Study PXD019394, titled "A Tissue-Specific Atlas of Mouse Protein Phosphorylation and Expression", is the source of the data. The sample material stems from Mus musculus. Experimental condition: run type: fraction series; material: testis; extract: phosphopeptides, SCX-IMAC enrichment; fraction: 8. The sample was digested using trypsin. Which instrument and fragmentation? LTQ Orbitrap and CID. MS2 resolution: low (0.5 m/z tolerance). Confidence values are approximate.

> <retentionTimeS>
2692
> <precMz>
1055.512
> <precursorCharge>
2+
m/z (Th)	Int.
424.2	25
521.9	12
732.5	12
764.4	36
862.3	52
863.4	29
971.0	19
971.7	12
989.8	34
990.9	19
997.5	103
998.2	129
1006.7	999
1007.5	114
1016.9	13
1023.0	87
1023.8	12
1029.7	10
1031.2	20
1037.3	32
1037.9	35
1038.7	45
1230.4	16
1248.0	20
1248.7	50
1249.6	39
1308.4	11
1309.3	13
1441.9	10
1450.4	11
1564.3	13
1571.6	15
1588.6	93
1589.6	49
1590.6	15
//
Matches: {"VRVS[+79.9663]PQDANSLMANGTLTR": "60%", "other": "40%"}
Measured neutral mass: 2109.009 Da
Matched peaks:
1248.7 y12+
1588.6 y15+
862.3 b7+
424.2 b4-H3PO4+
764.4 b7-H3PO4+
1006.7 parent-H3PO4++
1249.6 y12+ isotope
1589.6 y15+ isotope